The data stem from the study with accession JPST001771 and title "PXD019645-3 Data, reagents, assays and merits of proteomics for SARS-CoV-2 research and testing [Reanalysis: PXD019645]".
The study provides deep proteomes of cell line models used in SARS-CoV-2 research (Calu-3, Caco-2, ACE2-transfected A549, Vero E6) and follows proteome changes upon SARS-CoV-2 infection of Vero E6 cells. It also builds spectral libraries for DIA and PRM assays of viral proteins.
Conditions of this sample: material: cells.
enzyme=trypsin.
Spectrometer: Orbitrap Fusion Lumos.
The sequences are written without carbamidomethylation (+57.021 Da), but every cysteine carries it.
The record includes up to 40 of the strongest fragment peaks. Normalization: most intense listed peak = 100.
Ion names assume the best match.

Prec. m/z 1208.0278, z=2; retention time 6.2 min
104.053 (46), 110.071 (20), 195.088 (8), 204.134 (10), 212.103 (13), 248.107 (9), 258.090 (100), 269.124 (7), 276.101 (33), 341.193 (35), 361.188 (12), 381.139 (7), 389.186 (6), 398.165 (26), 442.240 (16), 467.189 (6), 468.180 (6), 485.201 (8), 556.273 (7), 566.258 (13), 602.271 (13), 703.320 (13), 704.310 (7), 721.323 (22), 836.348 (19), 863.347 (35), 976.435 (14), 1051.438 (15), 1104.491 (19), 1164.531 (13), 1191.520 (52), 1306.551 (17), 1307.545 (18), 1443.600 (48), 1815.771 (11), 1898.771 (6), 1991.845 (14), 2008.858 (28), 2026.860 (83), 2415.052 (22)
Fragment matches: 204.134 (y2), 341.193 (y3), 442.240 (y4), 602.271 (y5), 703.320 (y6), 863.347 (y7), 976.435 (y8), 1104.491 (y10), 1191.520 (y11), 1306.551 (y12), 1443.600 (y13), 1815.771 (y17), 2026.860 (y19), 276.101 (b3), 389.186 (b4), 2008.858 (y19-H2O), 258.090 (b3-H2O), 248.107 (a3), 361.188 (a4), 2415.052 (parent), 195.088 (int. HG), 212.103 (int. PN), 269.124 (int. PNG), 398.165 (int. PNGE), 485.201 (int. PNGES), 104.053 (immonium M), 110.071 (immonium H), 1307.545 (y12 isotope)
Interpretation: GSMIPNGESVHDSGAICTCTHGK, 0.99
PTMs: only the fixed ones
Calculated mass: 2414.0413 Da
Bonds covered: 14 of 22